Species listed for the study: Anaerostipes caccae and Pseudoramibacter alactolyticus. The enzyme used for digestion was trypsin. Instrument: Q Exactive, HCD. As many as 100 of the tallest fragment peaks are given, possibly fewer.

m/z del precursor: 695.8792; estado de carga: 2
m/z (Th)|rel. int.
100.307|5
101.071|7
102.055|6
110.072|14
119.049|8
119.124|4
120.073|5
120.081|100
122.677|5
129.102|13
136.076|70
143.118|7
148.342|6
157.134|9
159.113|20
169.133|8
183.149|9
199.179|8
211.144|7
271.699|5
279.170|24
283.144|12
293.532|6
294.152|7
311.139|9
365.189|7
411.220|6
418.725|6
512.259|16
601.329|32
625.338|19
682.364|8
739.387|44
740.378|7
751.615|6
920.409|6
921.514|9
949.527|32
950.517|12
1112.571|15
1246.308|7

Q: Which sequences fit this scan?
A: GHVAFLGGPLYFL
Est. probability: 99%

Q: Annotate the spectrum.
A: imm. F at 120.08, imm. Y at 136.08, b8 at 739.39, b10 at 949.53, y2 at 279.17, b6 at 625.34, b5 at 512.26, b11 at 1112.57, imm. H at 110.07, internal-YF-28 at 283.14, internal-YF at 311.14, internal-PL-28 at 183.15, b7 at 682.36, b3 at 294.15, internal-PL at 211.14, b4 at 365.19, b9^2 at 418.73